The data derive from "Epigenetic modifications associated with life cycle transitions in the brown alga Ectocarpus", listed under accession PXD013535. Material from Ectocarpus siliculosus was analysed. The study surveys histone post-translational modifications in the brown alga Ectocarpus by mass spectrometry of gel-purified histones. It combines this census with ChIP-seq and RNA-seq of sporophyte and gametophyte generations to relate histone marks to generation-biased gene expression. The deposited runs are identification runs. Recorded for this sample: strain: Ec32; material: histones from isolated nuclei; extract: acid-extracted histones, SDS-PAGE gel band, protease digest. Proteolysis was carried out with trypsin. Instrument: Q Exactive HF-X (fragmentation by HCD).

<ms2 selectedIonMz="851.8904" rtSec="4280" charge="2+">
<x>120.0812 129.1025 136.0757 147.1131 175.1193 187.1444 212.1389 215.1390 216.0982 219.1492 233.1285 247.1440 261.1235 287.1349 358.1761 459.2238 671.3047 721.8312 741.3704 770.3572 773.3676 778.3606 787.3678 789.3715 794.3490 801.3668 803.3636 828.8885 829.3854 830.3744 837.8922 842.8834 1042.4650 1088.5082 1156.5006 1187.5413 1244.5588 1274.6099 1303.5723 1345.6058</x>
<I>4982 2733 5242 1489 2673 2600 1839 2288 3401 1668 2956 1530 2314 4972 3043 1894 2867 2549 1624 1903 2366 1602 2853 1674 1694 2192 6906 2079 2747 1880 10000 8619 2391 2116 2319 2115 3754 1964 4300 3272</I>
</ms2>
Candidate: SGAAIFNGEDASFNFR (90%)
Chemical formula: C75H107N21O25
Share of listed intensity explained: 33%
Source protein: Uncharacterized protein (Esi_0417_0002, D7G0Q4)
Neutral mass: 1701.766 Da
Residues the ladder does not order: S1-A3, G8-D10, A11-F15
Peak assignments: 842.8834 parent-H2O++, 120.0812 Imm-F, 287.1349 b4+, 1303.5723 y11+, 216.0982 b3+, 829.3854 b9-H2O+, 175.1193 y1+, 1042.4650 y9+, 1156.5006 y10+, 830.3744 b9-NH3+, 741.3704 y6+